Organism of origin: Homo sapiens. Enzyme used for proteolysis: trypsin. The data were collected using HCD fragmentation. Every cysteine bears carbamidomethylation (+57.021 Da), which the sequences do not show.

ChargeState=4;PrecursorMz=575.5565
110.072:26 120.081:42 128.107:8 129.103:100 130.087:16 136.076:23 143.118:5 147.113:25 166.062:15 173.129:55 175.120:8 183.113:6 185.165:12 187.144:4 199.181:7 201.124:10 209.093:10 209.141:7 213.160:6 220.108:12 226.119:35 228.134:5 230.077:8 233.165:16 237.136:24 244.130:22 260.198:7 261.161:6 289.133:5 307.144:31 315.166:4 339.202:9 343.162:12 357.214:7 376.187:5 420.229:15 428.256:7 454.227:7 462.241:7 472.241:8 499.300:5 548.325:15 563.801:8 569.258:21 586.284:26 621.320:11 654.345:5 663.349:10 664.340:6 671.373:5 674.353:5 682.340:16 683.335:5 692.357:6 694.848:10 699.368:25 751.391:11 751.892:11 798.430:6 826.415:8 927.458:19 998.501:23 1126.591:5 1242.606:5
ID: DKLN[Deamidated]NLVLFDKATYDKLCK
Probability: 90%
Other contenders: DKLNN[Deamidated]LVLFDKATYDKLCK, 5%
PTMs: deamidation on N4
Molecular formula: C103H167N25O32S
Error: +1.7 ppm
Bond coverage: 17 of 18
Peak identities for the first candidate:
- 129.103: y(1)-H2O
- 120.081: imm. F
- 226.119: b(2)-H2O
- 307.144: y(2)
- 586.284: b(5)
- 147.113: y(1)
- 699.368: b(6)
- 998.501: y(8)
- 136.076: imm. Y
- 244.130: b(2)
- 569.258: b(5)-NH3
- 927.458: y(7)
- 682.340: b(6)-NH3
- 130.087: y(1)-NH3
- 233.165: internal LF-CO
- 420.229: y(3)
- 548.325: y(4)
- 343.162: internal LN[Deamidated]N
- 185.165: internal LV-CO
- 751.892: y(12)(2+) 13C
- 621.320: y(10)(2+)
- 751.391: y(12)(2+)
- 694.848: y(11)(2+)
- 663.349: y(5)
- 339.202: b(3)-H2O
- 563.801: y(9)(2+)
- 472.241: b(4)
- 230.077: internal N[Deamidated]N
- 826.415: y(6)
- 454.227: b(4)-H2O
- 357.214: b(3)
- 261.161: internal LF
- 213.160: internal LV
- 798.430: b(7)
- 671.373: a(6)
- 1126.591: y(9)
- 228.134: internal NL
- 376.187: internal LFD
- 289.133: y(2)-H2O
- 315.166: internal DKA